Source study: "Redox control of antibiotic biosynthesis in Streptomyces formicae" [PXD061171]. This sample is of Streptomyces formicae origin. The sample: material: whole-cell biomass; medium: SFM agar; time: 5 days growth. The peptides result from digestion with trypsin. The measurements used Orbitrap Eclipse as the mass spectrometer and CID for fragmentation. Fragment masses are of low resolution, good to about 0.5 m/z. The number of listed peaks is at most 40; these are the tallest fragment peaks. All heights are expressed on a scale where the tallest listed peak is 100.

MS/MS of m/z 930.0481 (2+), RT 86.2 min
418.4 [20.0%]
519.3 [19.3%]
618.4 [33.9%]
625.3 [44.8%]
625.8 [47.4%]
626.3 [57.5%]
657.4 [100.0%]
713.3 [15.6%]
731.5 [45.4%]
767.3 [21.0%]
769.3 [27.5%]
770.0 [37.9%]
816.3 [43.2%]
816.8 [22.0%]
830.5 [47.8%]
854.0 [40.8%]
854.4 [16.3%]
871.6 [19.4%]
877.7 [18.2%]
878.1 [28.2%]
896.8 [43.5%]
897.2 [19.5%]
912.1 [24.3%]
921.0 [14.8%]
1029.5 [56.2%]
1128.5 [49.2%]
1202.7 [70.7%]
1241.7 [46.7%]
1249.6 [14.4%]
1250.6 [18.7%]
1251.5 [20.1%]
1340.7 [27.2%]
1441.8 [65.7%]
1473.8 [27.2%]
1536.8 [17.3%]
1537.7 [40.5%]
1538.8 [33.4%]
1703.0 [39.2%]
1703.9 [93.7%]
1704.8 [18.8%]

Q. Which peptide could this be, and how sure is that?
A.
  [TMTpro]-LTVIVGTVDTGIPNR [0.99]

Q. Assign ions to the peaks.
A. y6 at 657.4 | y10 at 1029.5 | y11 at 1128.5 | y12 at 1241.7 | y13 at 1340.7 | y14 at 1441.8 | b1 at 418.4 | b2 at 519.3 | b3 at 618.4 | b4 at 731.5 | b5 at 830.5 | b9 at 1202.7 | b12 at 1473.8 | y8-NH3 at 854.4 | b4-H2O at 713.3 | prec-H2O(2+) at 921.0

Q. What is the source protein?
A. Glycosyl hydrolase (KY5_7052c, A0A291QJS6), residues 449 to 463.